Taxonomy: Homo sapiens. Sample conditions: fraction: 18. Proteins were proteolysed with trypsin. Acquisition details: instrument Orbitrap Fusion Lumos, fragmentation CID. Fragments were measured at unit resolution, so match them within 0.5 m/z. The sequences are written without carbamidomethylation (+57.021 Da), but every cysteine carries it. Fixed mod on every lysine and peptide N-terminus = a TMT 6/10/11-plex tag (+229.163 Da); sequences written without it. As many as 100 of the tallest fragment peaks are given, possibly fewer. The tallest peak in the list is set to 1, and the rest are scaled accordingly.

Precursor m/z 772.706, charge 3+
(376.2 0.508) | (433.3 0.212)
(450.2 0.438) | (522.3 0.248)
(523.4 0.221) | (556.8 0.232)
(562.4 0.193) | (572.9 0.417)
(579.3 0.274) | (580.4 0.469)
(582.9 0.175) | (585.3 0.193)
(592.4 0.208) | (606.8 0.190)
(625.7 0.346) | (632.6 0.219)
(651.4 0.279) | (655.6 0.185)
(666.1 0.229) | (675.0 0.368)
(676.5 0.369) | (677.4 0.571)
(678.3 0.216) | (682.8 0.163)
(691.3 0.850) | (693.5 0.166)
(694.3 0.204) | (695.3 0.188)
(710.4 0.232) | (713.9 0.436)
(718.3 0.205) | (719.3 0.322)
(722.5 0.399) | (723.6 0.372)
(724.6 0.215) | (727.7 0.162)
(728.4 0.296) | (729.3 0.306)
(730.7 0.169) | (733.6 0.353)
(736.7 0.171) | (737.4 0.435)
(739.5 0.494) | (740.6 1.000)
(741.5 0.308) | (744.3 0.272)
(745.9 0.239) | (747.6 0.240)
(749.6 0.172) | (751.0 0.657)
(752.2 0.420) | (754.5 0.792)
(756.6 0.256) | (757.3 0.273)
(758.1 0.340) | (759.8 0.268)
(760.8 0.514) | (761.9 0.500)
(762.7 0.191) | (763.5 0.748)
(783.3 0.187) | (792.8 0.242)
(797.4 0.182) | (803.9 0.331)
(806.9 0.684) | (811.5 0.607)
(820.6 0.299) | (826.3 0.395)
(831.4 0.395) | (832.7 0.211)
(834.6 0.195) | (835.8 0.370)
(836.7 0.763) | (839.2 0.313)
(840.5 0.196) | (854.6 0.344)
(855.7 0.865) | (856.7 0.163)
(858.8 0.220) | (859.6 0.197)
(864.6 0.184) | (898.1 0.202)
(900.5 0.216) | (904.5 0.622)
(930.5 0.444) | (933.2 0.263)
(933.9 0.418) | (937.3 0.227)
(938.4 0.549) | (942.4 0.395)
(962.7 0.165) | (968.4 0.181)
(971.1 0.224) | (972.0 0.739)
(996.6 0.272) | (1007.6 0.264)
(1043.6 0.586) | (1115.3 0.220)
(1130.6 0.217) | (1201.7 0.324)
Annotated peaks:
450.2 y3 +FQR
579.3 y4 +E
710.4 y5 +M
839.2 y6 +E
968.4 y7 +E
1115.3 y8 +M[+15.9949]
937.3 y16²⁺
831.4 b6
930.5 b7 +V
1043.6 b8 +L
1130.6 b9 +S
1201.7 b10 +A
675.0 b11²⁺ +M[+15.9949]
739.5 b12²⁺ +E
803.9 b13²⁺ +E
933.9 b15²⁺ +ME
1007.6 b16²⁺ +F
Peptide candidates:
- TLNASDVLSAM[+15.9949]EEMEFQR (90%)
Chemical formula: C94[13C]4H159N24[15N]O35S2
Share of listed intensity explained: 17%
Species: Homo sapiens
Residues whose order the peaks leave open: T1-L2, N3-D6, Q17-R18